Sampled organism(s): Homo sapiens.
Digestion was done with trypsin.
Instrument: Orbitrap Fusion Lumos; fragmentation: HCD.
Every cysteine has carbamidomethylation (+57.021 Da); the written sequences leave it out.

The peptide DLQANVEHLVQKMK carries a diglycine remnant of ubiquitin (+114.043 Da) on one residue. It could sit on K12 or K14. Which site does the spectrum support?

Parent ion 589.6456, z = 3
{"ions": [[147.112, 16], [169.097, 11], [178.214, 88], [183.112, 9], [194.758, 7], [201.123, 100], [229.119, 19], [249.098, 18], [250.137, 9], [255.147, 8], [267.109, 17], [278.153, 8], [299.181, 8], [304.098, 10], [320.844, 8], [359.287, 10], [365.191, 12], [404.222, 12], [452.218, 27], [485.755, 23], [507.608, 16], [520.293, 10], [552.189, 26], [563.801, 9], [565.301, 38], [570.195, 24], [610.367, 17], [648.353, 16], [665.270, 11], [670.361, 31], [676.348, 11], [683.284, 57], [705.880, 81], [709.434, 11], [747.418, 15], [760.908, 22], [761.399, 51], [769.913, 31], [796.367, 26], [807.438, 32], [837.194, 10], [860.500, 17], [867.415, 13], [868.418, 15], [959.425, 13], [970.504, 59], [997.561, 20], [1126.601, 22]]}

Answer: K12 (DLQANVEHLVQK[+114.0429]MK). Placement on K12 fits y1 at 147.112 and y2 at 278.153; placement on K14 does not.

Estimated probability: 99%
Ions assigned:
y1 147.112
y2 278.153
y3 520.293
y4 648.353
y5 747.418
y6 860.500
y7 997.561
y8 1126.601
y8^2+ 563.801
y10^2+ 670.361
y11^2+ 705.880
y12^2+ 769.913
b2 229.119
y12-18^2+ 760.908
y12-17^2+ 761.399
a2 201.123
internal-EH-18 249.098
internal-EH 267.109